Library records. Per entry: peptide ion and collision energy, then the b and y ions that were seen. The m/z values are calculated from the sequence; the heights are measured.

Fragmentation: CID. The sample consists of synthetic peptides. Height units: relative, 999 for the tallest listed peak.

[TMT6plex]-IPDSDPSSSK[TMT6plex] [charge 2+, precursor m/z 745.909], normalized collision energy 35
[343.254, 390] (b(1))
[376.276, 80] (y(1))
[440.307, 40] (b(2))
[463.308, 40] (y(2))
[526.259, 10] (y(8)(2+))
[550.340, 30] (y(3))
[555.334, 310] (b(3))
[574.785, 80] (y(9)(2+))
[637.372, 10] (y(4))
[734.425, 999] (y(5))
[757.393, 450] (b(5))
[849.452, 20] (y(6))
[936.484, 330] (y(7))
[1051.510, 10] (y(8))
[1115.542, 20] (b(9))
[1148.563, 739] (y(9))

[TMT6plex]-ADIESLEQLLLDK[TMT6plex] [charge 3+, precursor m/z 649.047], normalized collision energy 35
[359.239, 12] (y(4)(2+))
[376.276, 427] (y(1))
[416.234, 12] (b(2))
[479.810, 12] (y(6)(2+))
[491.303, 999] (y(2))
[529.318, 24] (b(3))
[544.332, 24] (y(7)(2+))
[600.874, 49] (y(8)(2+))
[604.387, 658] (y(3))
[658.361, 37] (b(4))
[717.471, 171] (y(4))
[830.555, 24] (y(5))
[858.477, 49] (b(6))
[987.520, 24] (b(7))
[1115.578, 37] (b(8))
[1228.662, 24] (b(9))

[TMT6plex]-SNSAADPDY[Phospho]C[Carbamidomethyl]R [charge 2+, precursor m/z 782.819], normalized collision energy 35
[317.202, 20] (b(1))
[335.150, 10] (y(2))
[431.245, 30] (b(2))
[518.277, 40] (b(3))
[578.179, 440] (y(3))
[589.314, 80] (b(4))
[660.351, 130] (b(5))
[693.206, 60] (y(4))
[775.378, 999] (b(6))
[790.259, 959] (y(5))
[872.431, 10] (b(7))
[905.286, 60] (y(6))
[976.323, 40] (y(7))
[987.458, 180] (b(8))
[1047.360, 30] (y(8))
[1134.392, 30] (y(9))
[1230.488, 20] (b(9))
[1248.435, 10] (y(10))
[1390.518, 10] (b(10))

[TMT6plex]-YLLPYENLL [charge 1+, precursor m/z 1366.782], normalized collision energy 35
[393.234, 70] (b(1))
[506.318, 420] (b(2))
[619.402, 999] (b(3))
[716.454, 30] (b(4))
[748.388, 210] (y(6))
[861.472, 90] (y(7))
[879.518, 150] (b(5))
[974.556, 20] (y(8))
[1008.560, 430] (b(6))
[1122.603, 509] (b(7))
[1235.687, 769] (b(8))

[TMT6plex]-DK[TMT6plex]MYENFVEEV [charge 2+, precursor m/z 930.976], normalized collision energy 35
[345.197, 70] (b(1))
[563.304, 70] (b(5)(2+))
[620.326, 240] (b(6)(2+))
[693.860, 629] (b(7)(2+))
[702.455, 20] (b(2))
[743.394, 619] (b(8)(2+))
[807.916, 889] (b(9)(2+))
[833.496, 30] (b(3))
[865.394, 10] (y(7))
[872.437, 999] (b(10)(2+))
[996.559, 30] (b(4))
[1125.601, 50] (b(5))
[1239.644, 30] (b(6))
[1386.713, 30] (b(7))
[1485.781, 40] (b(8))
[1516.755, 30] (y(10))

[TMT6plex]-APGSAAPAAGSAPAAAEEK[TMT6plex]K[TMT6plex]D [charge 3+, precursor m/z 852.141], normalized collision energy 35
[301.207, 110] (b(1))
[424.784, 60] (y(3)(2+))
[455.282, 30] (b(3))
[489.305, 70] (y(4)(2+))
[491.303, 50] (y(2))
[542.314, 70] (b(4))
[553.827, 20] (y(5)(2+))
[589.345, 50] (y(6)(2+))
[613.351, 230] (b(5))
[624.864, 80] (y(7)(2+))
[660.382, 10] (y(8)(2+))
[684.388, 609] (b(6))
[708.909, 649] (y(9)(2+))
[744.427, 120] (y(10)(2+))
[787.943, 60] (y(11)(2+))
[816.454, 120] (y(12)(2+))
[848.561, 10] (y(3))
[851.972, 40] (y(13)(2+))
[852.478, 60] (b(8))
[887.491, 50] (y(14)(2+))
[923.515, 80] (b(9))
[936.017, 959] (y(15)(2+))
[971.536, 200] (y(16)(2+))
[977.603, 90] (y(4))
[980.536, 40] (b(10))
[1007.055, 70] (y(17)(2+))
[1032.560, 80] (b(19)(2+))
[1050.571, 60] (y(18)(2+))
[1067.568, 100] (b(11))
[1079.081, 50] (y(19)(2+))
[1106.646, 100] (y(5))
[1127.608, 999] (y(20)(2+))
[1138.605, 220] (b(12))
[1177.683, 160] (y(6))
[1248.720, 100] (y(7))
[1306.695, 20] (b(14))
[1319.757, 50] (y(8))
[1377.732, 20] (b(15))
[1416.810, 440] (y(9))
[1448.770, 10] (b(16))
[1487.847, 50] (y(10))
[1574.879, 30] (y(11))
[1577.812, 20] (b(17))
[1631.901, 60] (y(12))
[1702.938, 20] (y(13))
[1706.855, 20] (b(18))
[1871.027, 50] (y(15))

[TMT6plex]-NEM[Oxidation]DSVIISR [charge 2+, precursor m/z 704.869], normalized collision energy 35
[473.256, 166] (b(2))
[674.420, 999] (y(6))
[735.318, 500] (b(4))
[1034.503, 166] (b(7))

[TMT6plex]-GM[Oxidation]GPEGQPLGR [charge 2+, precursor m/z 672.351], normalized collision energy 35
[442.277, 333] (y(4))
[627.357, 999] (y(6))
[717.344, 666] (b(5))
[902.424, 666] (b(7))

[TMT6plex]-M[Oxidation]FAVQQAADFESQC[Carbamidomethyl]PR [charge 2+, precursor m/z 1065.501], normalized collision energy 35
[647.293, 333] (y(5))
[694.380, 111] (b(4))
[776.336, 111] (y(6))
[923.404, 999] (y(7))
[1021.534, 111] (b(7))
[1038.431, 222] (y(8))
[1109.468, 222] (y(9))
[1180.505, 333] (y(10))
[1207.598, 333] (b(9))
[1308.564, 111] (y(11))
[1436.622, 222] (y(12))
[1535.691, 222] (y(13))
[1606.728, 111] (y(14))
[1753.796, 111] (y(15))